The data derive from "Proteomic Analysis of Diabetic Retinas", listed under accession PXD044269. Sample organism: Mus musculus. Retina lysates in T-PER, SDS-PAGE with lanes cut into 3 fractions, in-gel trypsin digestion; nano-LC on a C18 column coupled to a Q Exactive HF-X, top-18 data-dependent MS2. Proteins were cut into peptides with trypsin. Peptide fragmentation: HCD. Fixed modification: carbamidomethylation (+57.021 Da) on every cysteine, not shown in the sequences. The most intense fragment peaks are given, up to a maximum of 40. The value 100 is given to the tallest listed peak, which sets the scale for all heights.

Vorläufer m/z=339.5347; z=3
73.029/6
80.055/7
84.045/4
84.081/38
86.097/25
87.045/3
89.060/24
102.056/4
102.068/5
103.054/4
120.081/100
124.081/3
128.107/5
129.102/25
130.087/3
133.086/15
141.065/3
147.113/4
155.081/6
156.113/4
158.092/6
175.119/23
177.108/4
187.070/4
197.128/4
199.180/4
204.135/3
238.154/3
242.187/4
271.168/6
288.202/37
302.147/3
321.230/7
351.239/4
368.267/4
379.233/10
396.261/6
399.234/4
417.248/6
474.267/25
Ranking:
  KLPGFGEIR (0.99)
Precursor error: +0.8 ppm
Bonds covered: 6 of 8
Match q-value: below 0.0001
Organism: Mus musculus
Observed mass: 1015.582 Da
Peak assignments:
imm. F	120.081
imm. K-NH3	84.081
y2	288.202
y4	474.267
imm. L/I	86.097
y1	175.119
b4-NH3	379.233
b3-H2O	321.230
b4	396.261
int. PG	155.081
y1-NH3	158.092
y3	417.248
imm. E-H2O	84.045
a4	368.267
b2	242.187
imm. E	102.056
y3-H2O	399.234
int. GE	187.070
int. PGF	302.147